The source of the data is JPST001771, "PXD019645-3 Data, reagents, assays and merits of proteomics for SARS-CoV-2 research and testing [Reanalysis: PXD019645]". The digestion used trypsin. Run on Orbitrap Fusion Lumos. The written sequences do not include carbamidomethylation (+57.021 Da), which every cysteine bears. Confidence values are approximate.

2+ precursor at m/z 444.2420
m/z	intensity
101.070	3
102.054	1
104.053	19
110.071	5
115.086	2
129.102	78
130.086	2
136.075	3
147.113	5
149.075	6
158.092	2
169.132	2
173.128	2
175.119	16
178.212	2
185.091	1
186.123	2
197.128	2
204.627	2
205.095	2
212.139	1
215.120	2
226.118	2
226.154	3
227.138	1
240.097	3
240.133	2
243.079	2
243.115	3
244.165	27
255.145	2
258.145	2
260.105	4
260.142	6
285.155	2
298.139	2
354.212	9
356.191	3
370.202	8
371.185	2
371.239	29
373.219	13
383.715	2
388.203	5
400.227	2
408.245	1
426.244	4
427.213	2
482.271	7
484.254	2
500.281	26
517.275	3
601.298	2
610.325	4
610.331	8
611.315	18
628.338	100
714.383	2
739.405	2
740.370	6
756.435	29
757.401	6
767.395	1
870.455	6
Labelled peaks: 175.12 y1 +R, 371.24 y3 +PV, 500.28 y4 +E, 628.34 y5 +Q, 756.44 y6 +K, 260.14 b2 +MK, 388.20 b3 +Q, 158.09 y1-NH3, 354.21 y3-NH3, 482.27 y4-H2O, 610.33 y5-H2O, 611.32 y5-NH3, 739.41 y6-NH3, 243.12 b2-NH3, 169.13 int PV-CO, 197.13 int PV, 101.07 imm Q, 102.05 imm E, 104.05 imm M
Suggested sequence: MKQEPVR, probability 0.99
Monoisotopic mass: 886.4695 Da
Bond coverage: 5 of 6
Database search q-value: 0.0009
Measured neutral mass: 886.469 Da
Order not shown by the fragments: P5-V6